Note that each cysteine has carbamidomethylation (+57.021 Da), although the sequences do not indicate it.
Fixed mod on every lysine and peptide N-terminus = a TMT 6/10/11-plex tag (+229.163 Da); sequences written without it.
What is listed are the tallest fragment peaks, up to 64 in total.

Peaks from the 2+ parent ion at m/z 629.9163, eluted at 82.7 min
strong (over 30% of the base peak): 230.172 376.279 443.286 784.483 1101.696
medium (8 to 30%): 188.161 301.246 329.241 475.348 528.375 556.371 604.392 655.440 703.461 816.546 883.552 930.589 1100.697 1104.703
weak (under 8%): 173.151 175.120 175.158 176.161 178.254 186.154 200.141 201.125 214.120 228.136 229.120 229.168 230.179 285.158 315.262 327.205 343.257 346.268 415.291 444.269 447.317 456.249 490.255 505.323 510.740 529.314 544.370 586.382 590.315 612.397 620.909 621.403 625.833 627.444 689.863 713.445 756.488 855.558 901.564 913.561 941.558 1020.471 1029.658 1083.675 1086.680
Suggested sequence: VNIVEVK 99%
Formula: C52[13C]8H105N11[15N]2O15 | Protein's organism: Desulfitobacterium hafniense | Precursor neutral mass: 1257.818 Da
What each peak is:
mz,ion
376.279,y1 +K
475.348,y2 +V
604.392,y3 +E
703.461,y4 +V
816.546,y5 +I
930.589,y6 +N
329.241,b1 +V
443.286,b2 +N
556.371,b3 +I
655.440,b4 +V
784.483,b5 +E
883.552,b6 +V
586.382,y3-18
913.561,y6-17
301.246,a1
415.291,a2
528.375,a3
627.444,a4
756.488,a5
855.558,a6
620.909,precursor-18^2+
621.403,precursor-17^2+
200.141,int(NI-28)
201.125,int(VE-28)
228.136,int(NI)
229.120,int(VE)
327.205,int(NIV)
456.249,int(NIVE)
230.172,cleaved tag

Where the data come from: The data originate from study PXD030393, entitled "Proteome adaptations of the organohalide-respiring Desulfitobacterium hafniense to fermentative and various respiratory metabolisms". The sample material stems from Desulfitobacterium hafniense DCB-2. Conditions of this sample: strain: DCB-2; material: cells; extract: OFF-Gel peptide fraction; fraction: 07. Digest: trypsin. Fragment spectra were generated by HCD and measured on Orbitrap Fusion Lumos.